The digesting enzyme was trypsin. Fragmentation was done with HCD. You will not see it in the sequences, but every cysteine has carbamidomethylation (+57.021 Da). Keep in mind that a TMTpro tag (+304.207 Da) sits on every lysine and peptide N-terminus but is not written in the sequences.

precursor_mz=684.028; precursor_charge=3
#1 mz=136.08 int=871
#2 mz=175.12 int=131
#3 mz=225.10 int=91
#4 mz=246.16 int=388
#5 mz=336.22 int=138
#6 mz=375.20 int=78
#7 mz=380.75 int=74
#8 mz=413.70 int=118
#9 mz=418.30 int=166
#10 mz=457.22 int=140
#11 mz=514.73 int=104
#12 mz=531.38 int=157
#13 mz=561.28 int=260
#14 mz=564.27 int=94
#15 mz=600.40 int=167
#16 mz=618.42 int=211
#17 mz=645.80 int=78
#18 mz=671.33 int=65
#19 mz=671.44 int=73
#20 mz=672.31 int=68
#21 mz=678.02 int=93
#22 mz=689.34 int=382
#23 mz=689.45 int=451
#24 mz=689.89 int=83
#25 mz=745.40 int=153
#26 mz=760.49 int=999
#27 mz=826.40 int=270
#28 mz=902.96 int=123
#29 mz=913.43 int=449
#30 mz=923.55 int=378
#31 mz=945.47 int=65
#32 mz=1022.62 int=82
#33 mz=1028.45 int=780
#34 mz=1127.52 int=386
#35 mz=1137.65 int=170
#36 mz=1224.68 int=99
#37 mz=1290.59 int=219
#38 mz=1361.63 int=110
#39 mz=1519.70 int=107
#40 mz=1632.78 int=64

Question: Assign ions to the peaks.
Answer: y1 = 175.12, y2 = 246.16, y3 = 375.20, y4 = 561.28, y5 = 689.34, y6 = 826.40, y6++ = 413.70, y7 = 913.43, y7++ = 457.22, y8 = 1028.45, y8++ = 514.73, y9 = 1127.52, y9++ = 564.27, y10 = 1290.59, y10++ = 645.80, y11 = 1361.63, y13 = 1519.70, y14 = 1632.78, b1 = 418.30, b2 = 531.38, b3 = 618.42, b4 = 689.45, b5 = 760.49, b6 = 923.55, b7 = 1022.62, b8 = 1137.65, b9 = 1224.68, b11++ = 745.40, b13++ = 902.96, y5-H2O = 671.33, y5-NH3 = 672.31, b3-H2O = 600.40, b4-H2O = 671.44, p-H2O+++ = 678.02, internal SH = 225.10, imm(Y) = 136.08

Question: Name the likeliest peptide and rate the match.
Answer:
1. LLSAAYVDSHQWEAR (99%)

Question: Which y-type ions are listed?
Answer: y1, y2, y3, y4, y5, y6, y7, y8, y9, y10, y11, y13 and y14.